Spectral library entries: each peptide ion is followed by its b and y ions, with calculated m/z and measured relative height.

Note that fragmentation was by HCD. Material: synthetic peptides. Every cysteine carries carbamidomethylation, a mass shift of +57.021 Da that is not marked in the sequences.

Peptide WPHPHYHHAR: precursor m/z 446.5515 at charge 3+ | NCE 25
175.119 23 y_1
192.111 14 y_3 2+
246.156 7 y_2
260.641 13 y_4 2+
284.139 15 b_2
342.172 14 y_5 2+
383.215 28 y_3
410.702 17 y_6 2+
421.198 8 b_3
459.228 100 y_7 2+
478.220 2 b_7 2+
520.274 14 y_4
527.758 27 y_8 2+
576.284 63 y_9 2+
683.337 13 y_5
818.373 2 b_6
820.396 14 y_6
917.449 24 y_7

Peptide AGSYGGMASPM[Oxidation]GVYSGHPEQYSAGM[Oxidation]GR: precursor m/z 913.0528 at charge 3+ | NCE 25
175.119 2 y_1
216.098 1 b_3
379.161 1 b_4
379.169 1 y_7 2+
436.197 3 y_4
507.234 3 y_5
556.245 10 y_10 2+
594.266 4 y_6
624.245 5 b_7
624.775 2 y_11 2+
653.286 7 y_12 2+
695.282 6 b_8
696.802 11 y_13 2+
757.330 4 y_7
778.333 25 y_14 2+
782.314 16 b_9
813.837 7 b_17 2+
827.868 2 y_15 2+
856.378 12 y_16 2+
885.388 5 y_8
929.896 3 y_17 2+
978.422 100 y_18 2+
1014.431 22 y_9
1021.938 24 y_19 2+
1057.457 19 y_20 2+
1111.484 26 y_10
1115.962 10 b_22 2+
1182.492 2 b_13
1555.659 2 y_14
1626.667 2 b_17

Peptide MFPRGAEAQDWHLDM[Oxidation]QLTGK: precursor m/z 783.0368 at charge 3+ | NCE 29
147.113 27 y_1
204.134 42 y_2
279.116 11 b_2
305.182 49 y_3
376.169 2 b_3
418.266 11 y_4
494.737 4 b_9 2+
529.769 38 y_9 2+
546.325 4 y_5
552.251 7 b_10 2+
589.292 12 b_5
622.808 43 y_10 2+
660.329 5 b_6
680.322 6 y_11 2+
693.360 17 y_6
713.820 43 b_12 2+
770.362 20 b_13 2+
779.870 5 y_13 2+
789.371 13 b_7
808.387 33 y_7
827.875 26 b_14 2+
860.408 7 b_8
901.393 13 b_15 2+
908.420 6 y_16 2+
921.471 39 y_8
965.422 27 b_16 2+
988.467 12 b_9
1021.964 16 b_17 2+
1034.997 5 y_18 2+
1058.530 20 y_9
1072.488 5 b_18 2+
1100.999 9 b_19 2+
1103.494 100 b_10
1244.609 4 y_10
1289.573 36 b_11

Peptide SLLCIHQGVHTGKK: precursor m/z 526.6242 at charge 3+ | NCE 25
147.113 3 y_1
201.123 24 b_2
285.672 1 y_5 2+
314.207 3 b_3
332.229 1 y_3
363.716 1 y_7 2+
427.746 1 y_8 2+
433.277 2 y_4
474.238 1 b_4
496.275 9 y_9 2+
504.768 1 b_9 2+
552.817 9 y_10 2+
570.336 2 y_5
573.298 1 b_10 2+
587.322 1 b_5
623.822 3 b_11 2+
632.833 37 y_11 2+
652.332 1 b_12 2+
689.375 100 y_12 2+
716.380 3 b_13 2+
724.381 1 b_6
726.426 2 y_7
745.917 2 y_13 2+
854.484 1 y_8
909.461 1 b_8
991.543 1 y_9
1008.530 1 b_9
1104.627 1 y_10

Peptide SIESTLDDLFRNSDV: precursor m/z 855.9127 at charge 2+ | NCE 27
118.086 5 y_1
201.123 87 b_2
233.113 12 y_2
320.145 4 y_3
330.166 47 b_3
417.198 15 b_4
434.188 7 y_4
518.246 7 b_5
590.289 58 y_5
597.293 3 y_10 2+
631.330 5 b_6
639.322 4 b_11 2+
647.817 3 y_11 2+
691.333 6 y_12 2+
737.358 52 y_6
739.860 8 b_13 2+
746.357 5 b_7
755.855 10 y_13 2+
797.373 12 b_14 2+
850.442 32 y_7
861.384 7 b_8
965.469 36 y_8
1080.496 100 y_9
1193.580 59 y_10
1277.637 19 b_11
1294.627 27 y_11
1381.659 47 y_12
1391.680 6 b_12
1478.712 5 b_13
1510.702 27 y_13

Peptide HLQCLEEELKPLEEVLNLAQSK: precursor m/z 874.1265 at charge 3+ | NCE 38
147.113 21 y_1
234.145 46 y_2
251.150 100 b_2
362.203 39 y_3
379.209 24 b_3
433.241 41 y_4
539.240 33 b_4
546.325 25 y_5
652.324 41 b_5
660.367 36 y_6
689.345 8 b_11 2+
734.922 6 y_13 2+
773.452 34 y_7
781.366 46 b_6
872.520 18 y_8
874.930 12 b_14 2+
910.409 47 b_7
924.464 6 b_15 2+
1001.563 14 y_9
1039.451 78 b_8
1130.605 23 y_10
1152.535 53 b_9
1243.689 11 y_11
1280.630 12 b_10
1340.742 55 y_12